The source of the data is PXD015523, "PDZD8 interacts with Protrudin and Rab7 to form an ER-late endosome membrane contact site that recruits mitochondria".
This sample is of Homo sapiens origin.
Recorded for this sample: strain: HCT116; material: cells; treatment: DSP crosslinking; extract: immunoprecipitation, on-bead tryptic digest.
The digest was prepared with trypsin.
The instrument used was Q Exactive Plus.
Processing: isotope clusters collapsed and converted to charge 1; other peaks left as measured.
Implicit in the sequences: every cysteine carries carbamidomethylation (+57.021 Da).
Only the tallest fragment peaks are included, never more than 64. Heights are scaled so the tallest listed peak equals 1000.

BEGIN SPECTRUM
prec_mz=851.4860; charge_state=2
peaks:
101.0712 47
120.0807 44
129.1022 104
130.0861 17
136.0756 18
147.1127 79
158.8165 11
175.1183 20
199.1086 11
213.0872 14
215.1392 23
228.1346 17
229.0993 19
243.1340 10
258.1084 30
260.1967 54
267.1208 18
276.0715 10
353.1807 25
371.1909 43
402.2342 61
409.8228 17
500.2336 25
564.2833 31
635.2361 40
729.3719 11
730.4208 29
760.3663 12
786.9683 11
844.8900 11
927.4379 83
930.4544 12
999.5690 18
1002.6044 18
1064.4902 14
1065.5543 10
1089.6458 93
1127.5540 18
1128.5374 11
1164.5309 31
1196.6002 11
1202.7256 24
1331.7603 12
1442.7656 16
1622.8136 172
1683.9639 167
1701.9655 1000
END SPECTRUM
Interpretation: ELQELSSSIKDLVLK, 99%
Modified residues: none; Matched intensity: 63%; Bonds covered: 8 of 14; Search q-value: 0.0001; Observed mass: 1700.957 Da
Fragment assignments: 101.0712 imm(Q), 129.1022 y1-18, 130.0861 y1-17, 147.1127 y1, 215.1392 a2, 243.1340 b2, 260.1967 y2, 353.1807 b3-18, 371.1909 b3, 500.2336 b4, 730.4208 y13^2, 786.9683 y14^2, 1002.6044 y9, 1089.6458 y10, 1202.7256 y11, 1331.7603 y12, 1442.7656 b13, 1701.9655 p